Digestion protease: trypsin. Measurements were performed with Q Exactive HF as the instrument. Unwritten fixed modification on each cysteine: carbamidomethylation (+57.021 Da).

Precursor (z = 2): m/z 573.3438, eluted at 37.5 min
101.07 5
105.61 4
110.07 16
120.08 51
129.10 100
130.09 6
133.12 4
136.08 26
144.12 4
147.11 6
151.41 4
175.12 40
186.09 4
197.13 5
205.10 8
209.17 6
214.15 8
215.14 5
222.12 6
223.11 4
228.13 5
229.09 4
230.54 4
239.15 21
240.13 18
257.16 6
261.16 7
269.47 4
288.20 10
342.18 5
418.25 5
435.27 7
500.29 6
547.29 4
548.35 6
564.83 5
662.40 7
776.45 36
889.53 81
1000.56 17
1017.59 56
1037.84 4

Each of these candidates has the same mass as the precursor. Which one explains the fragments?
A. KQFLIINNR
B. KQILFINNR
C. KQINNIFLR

C
Matching b and y ions: 4 for A, 5 for B and 9 for C.

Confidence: 99%
Peak labels: y1 (175.12), y2 (288.20), y3 (435.27), y4 (548.35), y5 (662.40), y6 (776.45), y7 (889.53), y8 (1017.59), b2 (257.16), y3-17 (418.25), y8-17 (1000.56), b2-18 (239.15), b2-17 (240.13), prec-17^2 (564.83), int NN (229.09), int INN (342.18), immonium Q (101.07), immonium F (120.08)